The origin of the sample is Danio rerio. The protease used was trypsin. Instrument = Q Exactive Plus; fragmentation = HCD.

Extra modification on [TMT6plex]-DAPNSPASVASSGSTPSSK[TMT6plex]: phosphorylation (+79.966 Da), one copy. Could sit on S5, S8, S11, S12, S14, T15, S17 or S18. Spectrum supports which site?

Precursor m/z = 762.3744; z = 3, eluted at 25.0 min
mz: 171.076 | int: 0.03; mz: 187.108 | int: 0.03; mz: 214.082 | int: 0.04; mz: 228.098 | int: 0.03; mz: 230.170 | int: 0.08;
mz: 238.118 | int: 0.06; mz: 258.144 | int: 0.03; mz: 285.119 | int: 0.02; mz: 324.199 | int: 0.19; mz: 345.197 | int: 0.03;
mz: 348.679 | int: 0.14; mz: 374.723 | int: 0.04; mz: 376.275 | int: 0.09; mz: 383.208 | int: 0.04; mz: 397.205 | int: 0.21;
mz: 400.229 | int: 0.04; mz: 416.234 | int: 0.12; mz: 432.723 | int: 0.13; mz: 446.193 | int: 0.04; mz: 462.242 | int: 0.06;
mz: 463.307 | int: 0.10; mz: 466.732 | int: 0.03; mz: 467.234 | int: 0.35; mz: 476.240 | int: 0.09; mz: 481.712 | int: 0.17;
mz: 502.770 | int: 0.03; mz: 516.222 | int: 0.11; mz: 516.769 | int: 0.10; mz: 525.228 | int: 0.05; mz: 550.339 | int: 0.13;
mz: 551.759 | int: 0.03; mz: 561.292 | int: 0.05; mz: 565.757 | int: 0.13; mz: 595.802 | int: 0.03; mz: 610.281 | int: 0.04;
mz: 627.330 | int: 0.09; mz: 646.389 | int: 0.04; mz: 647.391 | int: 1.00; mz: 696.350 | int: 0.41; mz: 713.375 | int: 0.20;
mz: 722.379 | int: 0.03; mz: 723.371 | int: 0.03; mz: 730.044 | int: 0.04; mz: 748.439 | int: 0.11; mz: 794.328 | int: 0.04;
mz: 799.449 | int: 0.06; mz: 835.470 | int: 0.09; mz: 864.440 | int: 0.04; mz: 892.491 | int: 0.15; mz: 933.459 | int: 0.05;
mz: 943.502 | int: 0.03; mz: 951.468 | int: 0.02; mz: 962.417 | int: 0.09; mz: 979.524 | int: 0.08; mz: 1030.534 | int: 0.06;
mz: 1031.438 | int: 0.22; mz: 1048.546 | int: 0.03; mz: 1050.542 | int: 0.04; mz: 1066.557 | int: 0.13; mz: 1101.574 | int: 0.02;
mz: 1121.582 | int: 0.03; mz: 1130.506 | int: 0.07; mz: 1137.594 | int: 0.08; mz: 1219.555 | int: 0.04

On the basis of b5+ at 794.328 and b7+ at 962.417, the site that fits is S5, not S8. When tested against b7+ at 962.417, y9+ at 1066.557 and y10+ at 1137.594, the placement at S5 holds and the placement at S11 does not. Take b7+ at 962.417, y8+ at 979.524 and y9+ at 1066.557: this evidence fits S5 and not S12. The modification is on S5: [TMT6plex]-DAPNS[Phospho]PASVASSGSTPSSK[TMT6plex].

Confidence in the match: very strong
Fragment matches: y1+ at 376.28, y2+ at 463.31, y3+ at 550.34, y4+ at 647.39, y4++ at 324.20, y5+ at 748.44, y5++ at 374.72, y6+ at 835.47, y7+ at 892.49, y8+ at 979.52, y9+ at 1066.56, y10+ at 1137.59, b1+ at 345.20, b2+ at 416.23, b4+ at 627.33, b5+ at 794.33, b7+ at 962.42, b10+ at 1219.56, y9-H2O+ at 1048.55, b5-H3PO4+ at 696.35, b7-H3PO4+ at 864.44, b8-H3PO4+ at 951.47, b8-H2O+ at 1031.44, b9-H3PO4+ at 1050.54, b9-H2O+ at 1130.51, b10-H3PO4+ at 1121.58, int(SV) at 187.11, int(ASV) at 258.14, whole tag at 230.17